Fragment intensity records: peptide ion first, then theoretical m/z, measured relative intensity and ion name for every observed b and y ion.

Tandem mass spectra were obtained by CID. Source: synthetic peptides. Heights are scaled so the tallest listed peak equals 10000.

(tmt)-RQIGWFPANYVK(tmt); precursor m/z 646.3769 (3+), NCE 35
257.67 [100] b2++
314.21 [200] b3++
342.72 [1000] b4++
376.28 [8198] y1+
376.73 [1801] y4++
386.27 [500] b1+
435.76 [3899] b5++
460.77 [3701] y6++
475.34 [9399] y2+
509.30 [10000] b6++
514.33 [500] b2+
534.31 [1899] y7++
557.82 [4800] b7++
593.34 [4700] b8++
627.41 [1400] b3+
638.41 [8799] y3+
650.36 [2200] b9++
655.86 [100] y9++
684.44 [500] b4+
712.40 [300] y10++
731.89 [7700] b10++
752.45 [4900] y4+
776.43 [100] y11++
781.43 [4700] b11++
823.49 [2600] y5+
870.51 [3301] b5+
920.54 [7798] y6+
1017.58 [7598] b6+
1067.61 [700] y7+
1185.67 [600] b8+
1299.72 [200] b9+

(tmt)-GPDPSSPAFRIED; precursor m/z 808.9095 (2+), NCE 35
287.19 [300] b1+
499.27 [8599] b3+
621.33 [500] b10++
677.87 [200] b11++
679.34 [100] y5+
742.39 [2200] b12++
770.39 [300] b6+
847.43 [300] y7+
934.46 [100] y8+
938.48 [200] b8+
1085.55 [200] b9+
1118.55 [10000] y10+
1330.63 [100] y12+

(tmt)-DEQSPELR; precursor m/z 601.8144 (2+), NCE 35
175.12 [700] y1+
288.20 [5400] y2+
345.20 [3701] b1+
417.25 [100] y3+
429.72 [200] y7++
474.24 [3000] b2+
514.30 [1500] y4+
689.33 [4299] b4+
729.39 [1801] y6+
786.38 [500] b5+
858.43 [3601] y7+
915.43 [10000] b6+
1028.51 [2700] b7+

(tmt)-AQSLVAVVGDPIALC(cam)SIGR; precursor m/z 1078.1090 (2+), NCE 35
429.27 [400] b2+
432.26 [100] y4+
516.30 [700] b3+
592.29 [200] y5+
629.38 [1600] b4+
705.37 [200] y6+
728.45 [2300] b5+
776.41 [400] y7+
799.49 [2500] b6+
889.49 [100] y8+
898.56 [2900] b7+
986.55 [10000] y9+
997.62 [2400] b8+
1054.65 [600] b9+
1101.57 [400] y10+
1158.59 [2400] y11+
1169.67 [5898] b10+
1257.66 [2000] y12+
1356.73 [1000] y13+
1379.81 [200] b12+
1427.77 [1600] y14+
1450.85 [100] b13+
1526.84 [600] y15+
1563.93 [100] b14+
1639.92 [200] y16+
1726.95 [200] y17+

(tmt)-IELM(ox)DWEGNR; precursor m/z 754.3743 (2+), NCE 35
343.25 [1200] b1+
346.18 [2000] y3+
472.30 [2100] b2+
475.23 [800] y4+
585.38 [1000] b3+
661.31 [10000] y5+
732.42 [1700] b4+
776.33 [400] y6+
847.44 [5400] b5+
923.37 [700] y7+
1033.52 [500] b6+
1036.45 [1100] y8+
1162.57 [1700] b7+
1165.49 [1200] y9+
1219.59 [300] b8+
1333.63 [600] b9+

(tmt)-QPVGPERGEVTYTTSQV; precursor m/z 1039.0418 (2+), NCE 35
333.18 [100] y3+
358.23 [3301] b1+
455.28 [300] b2+
535.27 [300] y5+
554.35 [1300] b3+
590.32 [700] b9++
611.37 [700] b4+
639.85 [400] b10++
685.33 [100] y12++
690.38 [1000] b11++
698.34 [100] y6+
771.91 [2200] b12++
799.38 [200] y7+
822.43 [2900] b13++
837.47 [1300] b6+
860.43 [300] y16++
872.96 [3301] b14++
898.45 [500] y8+
916.47 [2500] b15++
980.50 [10000] b16++
993.57 [600] b7+
1179.63 [1500] b9+
1240.62 [1400] y11+
1278.70 [1500] b10+
1369.66 [200] y12+
1379.75 [900] b11+
1466.71 [700] y13+
1523.73 [1700] y14+
1542.81 [1200] b12+
1622.80 [200] y15+
1643.86 [600] b13+
1719.85 [6401] y16+
1744.91 [300] b14+
1831.94 [500] b15+

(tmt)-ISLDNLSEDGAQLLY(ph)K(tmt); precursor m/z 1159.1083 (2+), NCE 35
343.25 [300] b1+
376.28 [500] y1+
430.29 [300] b2+
543.37 [400] b3+
619.31 [1000] y2+
658.40 [3000] b4+
732.39 [800] y3+
772.44 [800] b5+
773.39 [300] y11++
845.47 [900] y4+
885.52 [1100] b6+
944.47 [100] y14++
972.56 [600] b7+
973.53 [300] y5+
987.98 [100] y15++
1044.57 [400] y6+
1101.59 [10000] y7+
1216.62 [6802] y8+
1273.65 [300] b10+
1344.68 [600] b11+
1345.66 [400] y9+
1432.69 [1000] y10+
1472.74 [800] b12+
1545.78 [400] y11+
1585.83 [600] b13+
1659.82 [1500] y12+
1698.91 [600] b14+
1774.85 [300] y13+
1887.93 [100] y14+
1941.94 [300] b15+
1974.96 [300] y15+

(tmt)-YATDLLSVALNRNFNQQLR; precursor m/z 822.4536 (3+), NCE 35
288.20 [200] y2+
393.23 [1000] b1+
416.26 [200] y3+
464.27 [700] b2+
538.29 [400] y8++
544.32 [300] y4+
565.32 [400] b3+
595.31 [200] y9++
651.85 [200] y10++
658.36 [600] y5+
680.35 [6001] b4+
687.37 [400] y11++
736.91 [400] y12++
773.94 [800] b12++
780.42 [400] y13++
793.43 [3000] b5+
805.43 [1100] y6+
830.96 [400] b13++
836.97 [400] y14++
893.51 [10000] y15++
904.50 [1300] b14++
906.51 [1300] b6+
919.47 [1600] y7+
951.02 [1000] y16++
961.52 [1600] b15++
993.55 [1300] b7+
1001.55 [1801] y17++
1025.55 [1600] b16++
1037.06 [4299] y18++
1075.58 [900] y8+
1089.58 [2500] b17++
1092.61 [300] b8+
1146.12 [1899] b18++
1163.65 [700] b9+
1276.73 [200] b10+

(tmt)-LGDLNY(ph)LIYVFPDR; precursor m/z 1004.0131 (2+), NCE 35
343.25 [1200] b1+
387.20 [1600] y3+
400.28 [1400] b2+
511.79 [300] y8++
515.30 [10000] b3+
534.27 [5498] y4+
628.39 [1600] b4+
633.34 [2500] y5+
690.32 [900] y10++
742.43 [1400] b5+
746.87 [200] y11++
796.40 [4800] y6+
804.38 [1500] y12++
832.89 [800] y13++
909.48 [1600] y7+
985.46 [2200] b6+
1022.57 [1200] y8+
1098.54 [1801] b7+
1211.63 [4600] b8+
1265.60 [1000] y9+
1374.69 [2800] b9+
1379.64 [1100] y10+
1473.76 [3701] b10+
1492.72 [6201] y11+
1607.75 [200] y12+
1620.83 [1899] b11+
1664.77 [1400] y13+
1832.91 [700] b13+

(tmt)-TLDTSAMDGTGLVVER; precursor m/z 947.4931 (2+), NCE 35
331.22 [600] b1+
403.23 [100] y3+
444.30 [600] b2+
502.30 [100] y4+
559.33 [5098] b3+
615.38 [100] y5+
660.38 [600] b4+
672.40 [300] y6+
747.41 [800] b5+
773.45 [100] y7+
818.45 [1200] b6+
830.47 [10000] y8+
949.49 [200] b7+
1064.51 [6401] b8+
1076.54 [700] y10+
1121.53 [200] b9+
1147.58 [700] y11+
1222.58 [200] b10+
1234.61 [800] y12+
1279.60 [300] b11+
1335.66 [4600] y13+
1392.69 [400] b12+
1450.68 [700] y14+
1491.76 [300] b13+
1563.77 [500] y15+
1590.82 [200] b14+
1719.87 [500] b15+

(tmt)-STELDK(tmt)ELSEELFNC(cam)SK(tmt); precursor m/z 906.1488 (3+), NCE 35
317.20 [233] b1+
376.28 [1395] y1+
418.25 [233] b2+
442.73 [233] y5++
463.31 [1047] y2+
547.29 [1279] b3+
563.79 [116] y7++
566.83 [465] b6++
623.34 [814] y3+
628.31 [233] y8++
631.36 [1511] b7++
660.38 [698] b4+
671.83 [233] y9++
687.90 [814] b8++
728.37 [581] y10++
731.41 [698] b9++
737.38 [2094] y4+
775.40 [2209] b5+
795.93 [1976] b10++
860.46 [5815] b11++
884.45 [10000] y5+
917.00 [2209] b12++
971.52 [3953] y12++
990.53 [1976] b13++
997.53 [1279] y6+
1029.03 [116] y13++
1047.55 [1511] b14++
1085.58 [930] y14++
1126.58 [930] y7+
1127.57 [698] b15++
1150.10 [233] y15++
1171.09 [465] b16++
1200.62 [814] y16++
1255.62 [349] y8+
1342.65 [814] y9+
1374.79 [233] b8+
1455.74 [465] y10+
1461.82 [116] b9+
1584.78 [116] y11+

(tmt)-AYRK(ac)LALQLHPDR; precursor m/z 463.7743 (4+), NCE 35
175.12 [1500] y1+
194.10 [200] y3++
262.63 [900] y4++
290.15 [200] y2+
301.21 [200] b1+
310.69 [400] b3++
325.54 [100] b6+++
387.20 [9600] y3+
395.74 [200] b4++
411.58 [100] y10+++
439.75 [200] y7++
443.61 [400] b9+++
452.28 [400] b5++
475.26 [500] y8++
487.80 [900] b6++
489.30 [2000] b10+++
524.26 [1000] y4+
531.81 [300] y9++
544.34 [2300] b7++
559.99 [2500] b12+++
608.37 [9800] b8++
616.86 [300] y10++
620.37 [100] b3+
637.34 [500] y5+
664.92 [10000] b9++
733.45 [600] b10++